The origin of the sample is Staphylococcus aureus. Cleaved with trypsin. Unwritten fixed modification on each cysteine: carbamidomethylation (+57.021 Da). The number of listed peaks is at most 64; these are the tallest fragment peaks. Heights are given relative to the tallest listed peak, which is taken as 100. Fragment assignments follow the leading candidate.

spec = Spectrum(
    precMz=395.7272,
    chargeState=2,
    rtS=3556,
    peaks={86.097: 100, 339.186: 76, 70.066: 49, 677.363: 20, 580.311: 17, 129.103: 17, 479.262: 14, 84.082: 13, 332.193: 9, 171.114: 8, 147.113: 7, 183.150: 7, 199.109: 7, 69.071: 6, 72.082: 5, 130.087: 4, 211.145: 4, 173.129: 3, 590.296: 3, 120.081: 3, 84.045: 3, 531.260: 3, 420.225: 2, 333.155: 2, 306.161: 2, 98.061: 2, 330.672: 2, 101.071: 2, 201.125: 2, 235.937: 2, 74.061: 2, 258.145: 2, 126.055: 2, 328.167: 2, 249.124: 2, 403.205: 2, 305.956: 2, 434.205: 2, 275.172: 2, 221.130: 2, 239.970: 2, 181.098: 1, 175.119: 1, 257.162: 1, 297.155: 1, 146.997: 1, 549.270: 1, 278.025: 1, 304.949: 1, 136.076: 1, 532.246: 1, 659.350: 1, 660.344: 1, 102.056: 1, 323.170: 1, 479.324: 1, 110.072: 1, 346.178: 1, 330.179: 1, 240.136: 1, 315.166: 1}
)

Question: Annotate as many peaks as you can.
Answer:
imm. L/I: 86.097
y_6^2+: 339.186
imm. P: 70.066
y_6: 677.363
y_5: 580.311
y_1-18: 129.103
y_4: 479.262
imm. K-17: 84.082
y_3: 332.193
int(PT-28): 171.114
y_1: 147.113
a_2: 183.150
int(PT): 199.109
y_1-17: 130.087
b_2: 211.145
imm. F: 120.081
imm. Q-17: 84.045
int(PTFGQ): 531.260
int(FGQ): 333.155
y_6-17^2+: 330.672
imm. Q: 101.071
imm. T: 74.061
y_2-17: 258.145
int(PTF-18): 328.167
int(TF): 249.124
int(TFGQ): 434.205
y_2: 275.172
int(TF-28): 221.130
int(PT-18): 181.098
y_2-18: 257.162
y_6-18: 659.350
int(PTF): 346.178
y_6-18^2+: 330.179
y_4^2+: 240.136
y_3-17: 315.166

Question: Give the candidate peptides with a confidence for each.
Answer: IPTFGQK
Confidence: confident
Also possible: none in contention

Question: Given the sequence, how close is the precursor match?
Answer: Compared with the calculated m/z (395.7265), the error amounts to +1.7 ppm.

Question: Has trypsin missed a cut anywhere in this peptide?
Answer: Zero.